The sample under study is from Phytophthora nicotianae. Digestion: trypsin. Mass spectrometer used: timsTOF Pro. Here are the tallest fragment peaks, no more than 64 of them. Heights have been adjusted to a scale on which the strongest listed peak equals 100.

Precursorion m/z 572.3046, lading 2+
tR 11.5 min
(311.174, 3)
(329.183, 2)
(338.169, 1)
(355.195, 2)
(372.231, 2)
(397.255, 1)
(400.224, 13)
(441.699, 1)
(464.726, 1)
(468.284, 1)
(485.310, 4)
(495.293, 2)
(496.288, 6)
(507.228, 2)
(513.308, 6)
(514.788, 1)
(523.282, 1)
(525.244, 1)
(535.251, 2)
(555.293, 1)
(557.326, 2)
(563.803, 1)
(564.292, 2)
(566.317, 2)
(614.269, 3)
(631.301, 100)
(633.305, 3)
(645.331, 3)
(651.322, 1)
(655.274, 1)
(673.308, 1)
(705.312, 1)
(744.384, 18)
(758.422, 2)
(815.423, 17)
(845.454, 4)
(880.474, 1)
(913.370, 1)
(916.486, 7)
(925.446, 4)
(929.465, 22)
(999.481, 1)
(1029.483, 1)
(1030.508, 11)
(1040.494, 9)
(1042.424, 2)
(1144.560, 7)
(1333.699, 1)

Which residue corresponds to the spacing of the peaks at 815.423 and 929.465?
Between the peaks lies a gap of 114.042, matching asparagine (N), for which the residue mass is 114.043.

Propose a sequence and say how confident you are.
ITNALPAC(+57.02)QR
Conf.: confident, 99%
Not ruled out: none

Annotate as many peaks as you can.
{"631.301": "y5", "744.384": "y6 +L", "815.423": "y7 +A", "929.465": "y8 +N", "1030.508": "y9 +T", "329.183": "b3 +ITN", "400.224": "b4 +A", "513.308": "b5 +L", "614.269": "y5-NH3", "311.174": "b3-H2O", "495.293": "b5-H2O", "485.310": "a5"}